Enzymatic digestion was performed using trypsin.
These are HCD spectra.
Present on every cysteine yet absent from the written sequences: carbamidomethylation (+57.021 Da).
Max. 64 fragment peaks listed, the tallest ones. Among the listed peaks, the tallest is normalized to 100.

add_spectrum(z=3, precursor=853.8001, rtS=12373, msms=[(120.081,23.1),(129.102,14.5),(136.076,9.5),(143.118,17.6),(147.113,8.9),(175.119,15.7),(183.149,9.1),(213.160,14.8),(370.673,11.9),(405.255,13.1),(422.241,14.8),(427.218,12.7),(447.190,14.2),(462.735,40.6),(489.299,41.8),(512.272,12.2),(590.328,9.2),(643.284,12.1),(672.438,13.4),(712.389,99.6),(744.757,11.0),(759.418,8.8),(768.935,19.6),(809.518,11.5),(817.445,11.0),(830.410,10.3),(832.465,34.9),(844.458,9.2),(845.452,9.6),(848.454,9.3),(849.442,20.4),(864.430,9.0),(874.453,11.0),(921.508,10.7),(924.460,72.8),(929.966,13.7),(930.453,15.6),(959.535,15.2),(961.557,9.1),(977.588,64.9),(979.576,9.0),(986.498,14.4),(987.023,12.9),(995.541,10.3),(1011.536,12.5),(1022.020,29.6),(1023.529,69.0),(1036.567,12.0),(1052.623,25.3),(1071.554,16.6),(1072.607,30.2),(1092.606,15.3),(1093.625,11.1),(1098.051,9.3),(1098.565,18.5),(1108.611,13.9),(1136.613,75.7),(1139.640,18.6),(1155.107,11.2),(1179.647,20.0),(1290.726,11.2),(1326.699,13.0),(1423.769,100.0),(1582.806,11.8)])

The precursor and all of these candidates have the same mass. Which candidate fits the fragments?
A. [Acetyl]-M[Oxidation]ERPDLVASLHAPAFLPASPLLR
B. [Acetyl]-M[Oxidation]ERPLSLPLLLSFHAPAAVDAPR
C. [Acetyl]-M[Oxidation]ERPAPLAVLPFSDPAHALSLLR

[Acetyl]-M[Oxidation]ERPAPLAVLPFSDPAHALSLLR, candidate C. Matches among the b and y ions: 2 for A, 1 for B and 20 for C.

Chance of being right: 99%
Fragment annotation: imm(F) at 120.081 | y1 at 175.119 | internal VL at 213.160 | b6 2+ at 370.673 | y7 2+ at 405.255 | b7 2+ at 427.218 | internal PFSD at 447.190 | b8 2+ at 462.735 | y9 2+ at 489.299 | b9 2+ at 512.272 | y11 2+ at 590.328 | b5 at 643.284 | y6 at 672.438 | y13 2+ at 712.389 | y14 2+ at 768.935 | p-CH4SO 3+ at 832.465 | b8 at 924.460 | b9-CH4SO at 959.535 | y9 at 977.588 | a9 at 995.541 | b9 at 1023.529 | y10 at 1092.606 | a10 at 1108.611 | b10 at 1136.613 | y11 at 1179.647 | y13 at 1423.769 | b14 at 1582.806